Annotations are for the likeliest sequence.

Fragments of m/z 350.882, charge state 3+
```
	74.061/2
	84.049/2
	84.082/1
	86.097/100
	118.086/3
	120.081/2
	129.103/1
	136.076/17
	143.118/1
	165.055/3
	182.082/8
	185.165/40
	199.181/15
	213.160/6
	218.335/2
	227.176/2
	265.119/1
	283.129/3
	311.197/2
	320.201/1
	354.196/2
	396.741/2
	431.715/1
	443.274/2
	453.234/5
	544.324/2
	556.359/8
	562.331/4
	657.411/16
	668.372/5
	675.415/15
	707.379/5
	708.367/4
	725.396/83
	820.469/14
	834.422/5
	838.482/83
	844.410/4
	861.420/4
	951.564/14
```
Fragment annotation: y(1) +Y (182.082) | y(2) +T (283.129) | y(5) +TRK (668.372) | y(6) +G (725.396) | y(7) +L (838.482) | y(8) +I (951.564) | b(2) +VI (213.160) | y(2)-H2O (265.119) | y(6)-H2O (707.379) | y(6)-NH3 (708.367) | y(6)-H2O++ (354.196) | y(7)-H2O (820.469) | a(2) (185.165) | internal IL-CO (199.181) | internal IL (227.176) | internal GTRK (443.274) | immonium T (74.061) | immonium K-NH3 (84.082) | immonium L/I (86.097) | immonium Y (136.076)
Leading candidate: VILGTRKTY (very high, 99%)
Modified residues: none
Monoisotopic mass: 1049.6233 Da
Matched intensity: 83%
Backbone bonds with an ion: 6 of 8
Protein: GPI-anchor transamidase component PIGT (PIGT, Q969N2)
Location: 307-315
Order not shown by the fragments: T5-K7

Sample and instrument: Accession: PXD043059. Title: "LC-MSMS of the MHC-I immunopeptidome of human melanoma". Material from Homo sapiens was analysed. Sample conditions: extract: MHC class I immunoprecipitated peptides. Keep in mind that nobody digested this sample with a protease before measuring it. Spectra from orbitrap.